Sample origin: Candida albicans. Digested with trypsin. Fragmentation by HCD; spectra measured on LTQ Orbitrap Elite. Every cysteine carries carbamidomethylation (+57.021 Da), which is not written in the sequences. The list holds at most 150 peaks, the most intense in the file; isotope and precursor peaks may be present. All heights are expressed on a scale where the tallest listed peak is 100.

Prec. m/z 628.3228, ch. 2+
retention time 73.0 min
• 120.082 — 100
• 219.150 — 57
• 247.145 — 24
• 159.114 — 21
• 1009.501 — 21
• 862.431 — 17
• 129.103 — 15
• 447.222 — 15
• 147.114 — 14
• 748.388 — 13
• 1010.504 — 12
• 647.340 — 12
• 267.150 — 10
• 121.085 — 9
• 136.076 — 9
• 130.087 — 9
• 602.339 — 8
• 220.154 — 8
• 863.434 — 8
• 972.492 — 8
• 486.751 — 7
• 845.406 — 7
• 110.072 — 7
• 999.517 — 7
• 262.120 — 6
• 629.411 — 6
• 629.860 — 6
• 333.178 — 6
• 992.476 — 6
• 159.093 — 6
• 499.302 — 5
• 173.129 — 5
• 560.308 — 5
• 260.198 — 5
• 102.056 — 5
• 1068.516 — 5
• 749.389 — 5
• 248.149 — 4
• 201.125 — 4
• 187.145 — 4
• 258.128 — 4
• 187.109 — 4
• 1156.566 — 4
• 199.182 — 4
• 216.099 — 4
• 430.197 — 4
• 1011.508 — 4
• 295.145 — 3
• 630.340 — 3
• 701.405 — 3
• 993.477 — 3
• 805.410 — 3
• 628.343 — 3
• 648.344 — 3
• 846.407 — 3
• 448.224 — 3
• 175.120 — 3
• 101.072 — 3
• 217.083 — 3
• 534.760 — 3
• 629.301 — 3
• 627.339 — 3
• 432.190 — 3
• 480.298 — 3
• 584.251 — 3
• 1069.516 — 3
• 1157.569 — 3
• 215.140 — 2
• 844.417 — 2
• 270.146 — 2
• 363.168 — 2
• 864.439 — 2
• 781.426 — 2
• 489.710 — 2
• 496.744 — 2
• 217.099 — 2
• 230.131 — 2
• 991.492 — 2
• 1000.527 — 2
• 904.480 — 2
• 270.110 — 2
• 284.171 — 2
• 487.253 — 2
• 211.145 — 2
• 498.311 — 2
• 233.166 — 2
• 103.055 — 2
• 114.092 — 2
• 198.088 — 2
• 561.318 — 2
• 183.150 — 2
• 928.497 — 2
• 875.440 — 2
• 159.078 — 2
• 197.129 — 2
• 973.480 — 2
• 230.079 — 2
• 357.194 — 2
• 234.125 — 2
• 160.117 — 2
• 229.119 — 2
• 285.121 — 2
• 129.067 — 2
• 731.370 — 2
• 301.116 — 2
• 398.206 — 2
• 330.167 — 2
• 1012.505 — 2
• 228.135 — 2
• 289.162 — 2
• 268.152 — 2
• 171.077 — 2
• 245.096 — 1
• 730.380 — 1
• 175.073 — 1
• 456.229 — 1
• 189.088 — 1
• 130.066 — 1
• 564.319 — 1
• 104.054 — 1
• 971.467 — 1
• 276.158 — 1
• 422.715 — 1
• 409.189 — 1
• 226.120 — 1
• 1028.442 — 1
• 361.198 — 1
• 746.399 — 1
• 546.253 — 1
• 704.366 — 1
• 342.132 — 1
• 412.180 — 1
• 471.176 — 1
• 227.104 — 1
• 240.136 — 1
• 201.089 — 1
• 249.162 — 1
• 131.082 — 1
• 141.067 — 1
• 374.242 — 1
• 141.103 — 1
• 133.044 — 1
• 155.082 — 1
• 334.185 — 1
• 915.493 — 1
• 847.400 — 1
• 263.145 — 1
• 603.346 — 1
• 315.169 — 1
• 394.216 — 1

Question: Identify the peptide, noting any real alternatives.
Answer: VFFNTSINGEK - very high, 99%

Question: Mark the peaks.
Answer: 147.114 (y1), 276.158 (y2), 333.178 (y3), 447.222 (y4), 560.308 (y5), 647.340 (y6), 748.388 (y7), 862.431 (y8), 1009.501 (y9), 1156.566 (y10), 247.145 (b2), 394.216 (b3), 129.103 (y1-18), 130.087 (y1-17), 315.169 (y3-18), 430.197 (y4-17), 730.380 (y7-18), 844.417 (y8-18), 845.406 (y8-17), 422.715 (y8-18^2+), 991.492 (y9-18), 992.476 (y9-17), 496.744 (y9-17^2+), 219.150 (a2), 171.077 (int(TS-18)), 173.129 (int(SI-28)), 189.088 (int(TS)), 198.088 (int(NT-18)), 201.125 (int(SI)), 216.099 (int(NT)), 228.135 (int(IN)), 234.125 (int(FN-28)), 262.120 (int(FN)), 267.150 (int(FF-28)), 295.145 (int(FF)), 301.116 (int(NGE)), 363.168 (int(FNT)), 409.189 (int(FFN)), 102.056 (imm E), 120.082 (imm F), 121.085 (imm F M+1), 220.154 (a2 M+1), 248.149 (b2 M+1), 268.152 (int(FF-28) M+1), 448.224 (y4 M+1), 648.344 (y6 M+1), 749.389 (y7 M+1), 846.407 (y8-17 M+1), 863.434 (y8 M+1), 864.439 (y8 M+2), 993.477 (y9-17 M+1), 1010.504 (y9 M+1), 1011.508 (y9 M+2), 1012.505 (y9 M+3), 1157.569 (y10 M+1)